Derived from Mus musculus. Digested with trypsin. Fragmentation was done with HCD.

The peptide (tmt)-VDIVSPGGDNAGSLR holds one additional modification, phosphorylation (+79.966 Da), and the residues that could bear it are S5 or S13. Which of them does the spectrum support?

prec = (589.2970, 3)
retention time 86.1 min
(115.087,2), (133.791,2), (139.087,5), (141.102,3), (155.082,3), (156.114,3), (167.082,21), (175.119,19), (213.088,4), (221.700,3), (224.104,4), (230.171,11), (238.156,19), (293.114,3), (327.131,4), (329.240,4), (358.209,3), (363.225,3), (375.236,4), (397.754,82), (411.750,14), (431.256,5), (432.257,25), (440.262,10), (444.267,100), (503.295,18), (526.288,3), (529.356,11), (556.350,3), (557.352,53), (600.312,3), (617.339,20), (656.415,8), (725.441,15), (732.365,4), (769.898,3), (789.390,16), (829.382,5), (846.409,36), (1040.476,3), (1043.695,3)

The site of modification is S5; the peptide is (tmt)-VDIVS(ph)PGGDNAGSLR. Judged by y4 at 432.257, y6 at 617.339 and y9 at 846.409, the fit is to S5 and not to S13.

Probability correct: 0.99
Ion assignments: int PG = 155.082, y1 = 175.119, intact tag = 230.171, int PGGD = 327.131, b1 = 329.240, y3-NH3 = 358.209, y3 = 375.236, y4 = 432.257, b2 = 444.267, y5 = 503.295, a3 = 529.356, b3 = 557.352, y6-NH3 = 600.312, y6 = 617.339, b4 = 656.415, b5-H3PO4 = 725.441, y7 = 732.365, y8 = 789.390, y9-NH3 = 829.382, y9 = 846.409